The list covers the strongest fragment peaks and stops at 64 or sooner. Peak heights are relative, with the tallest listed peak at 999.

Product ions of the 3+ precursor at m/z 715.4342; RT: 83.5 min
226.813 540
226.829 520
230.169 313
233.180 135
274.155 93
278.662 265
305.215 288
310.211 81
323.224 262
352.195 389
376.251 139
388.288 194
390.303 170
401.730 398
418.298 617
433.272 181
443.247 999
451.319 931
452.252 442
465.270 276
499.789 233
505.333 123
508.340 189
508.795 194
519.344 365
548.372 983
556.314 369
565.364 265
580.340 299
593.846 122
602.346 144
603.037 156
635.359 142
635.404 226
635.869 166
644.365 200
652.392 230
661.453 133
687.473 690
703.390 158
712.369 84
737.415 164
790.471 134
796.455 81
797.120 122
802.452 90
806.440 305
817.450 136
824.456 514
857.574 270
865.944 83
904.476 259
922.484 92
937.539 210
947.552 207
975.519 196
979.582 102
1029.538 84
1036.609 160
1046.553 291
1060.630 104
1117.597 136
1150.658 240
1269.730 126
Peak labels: 451.319 is y1+ | 548.372 is y2+ | 661.453 is y3+ | 857.574 is y5+ | 433.272 is b1+ | 580.340 is b2+ | 824.456 is b4+ | 937.539 is b5+ | 1036.609 is b6+ | 1150.658 is b7+ | 644.365 is b8++ | 806.440 is b4-H2O+ | 635.359 is b8-H2O++ | 310.211 is internal-PVL | 305.215 is whole tag
Ranked matches:
  [TMTpro]-QFPFLVNHPVLPK[TMTpro]	high
Modifications: a TMTpro tag on the N-terminus and a TMTpro tag on K13
Error: +0.2 ppm
Intensity explained: 29%
Cleavages seen: 10 of 12
From protein: Uncharacterized protein (Bd0012, Q6MRR0)
Residues: 77-89
Precursor neutral mass: 2143.281 Da
Order not fixed by the main ion series: P3-F4, P9-V10

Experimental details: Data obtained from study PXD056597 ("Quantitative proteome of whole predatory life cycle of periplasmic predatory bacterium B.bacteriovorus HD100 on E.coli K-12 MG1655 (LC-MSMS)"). The sample analysed here came from Bdellovibrio bacteriovorus HD100. Recorded for this sample: strain: HD100 and K-12 MG1655; material: cell pellet; genotype: wild type; medium: Ca/HEPES buffer. Digestion was done with trypsin. The instrument used was Orbitrap Fusion Lumos.